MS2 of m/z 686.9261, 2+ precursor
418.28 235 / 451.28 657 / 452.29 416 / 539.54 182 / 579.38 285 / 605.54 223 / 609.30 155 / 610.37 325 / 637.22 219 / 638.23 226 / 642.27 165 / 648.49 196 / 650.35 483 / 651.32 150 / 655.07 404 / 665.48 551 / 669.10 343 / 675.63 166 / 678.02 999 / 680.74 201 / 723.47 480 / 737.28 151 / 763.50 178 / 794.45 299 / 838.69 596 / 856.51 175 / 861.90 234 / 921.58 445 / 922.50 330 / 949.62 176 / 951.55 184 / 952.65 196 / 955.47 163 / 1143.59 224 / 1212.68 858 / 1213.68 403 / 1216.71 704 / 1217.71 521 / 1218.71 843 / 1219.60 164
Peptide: [TMTpro]-FSAIAQK[TMTpro] - 0.99
Mods: a TMTpro tag on the N-terminus and a TMTpro tag on K7; Elemental formula: C51[13C]14H107N11[15N]4O16; Calculated mass: 1371.8371 Da; Precursor error: +0.4 ppm; Matched intensity: 31%; Bonds covered: 5 of 6; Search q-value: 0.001; Taxon: Homo sapiens; Neutral mass: 1371.838 Da
Interpreted peaks: y1 (451.28); y2 (579.38); y3 (650.35); y4 (763.50); y6 (921.58); b3 (610.37); b4 (723.47); b5 (794.45); parent-H2O^2 (678.02); y3 M+1 (651.32)

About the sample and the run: The sample was obtained from Homo sapiens. Proteins were proteolysed with trypsin. The instrument was Orbitrap Fusion Lumos, and the fragmentation method was CID. MS2 resolution: low (0.5 m/z tolerance).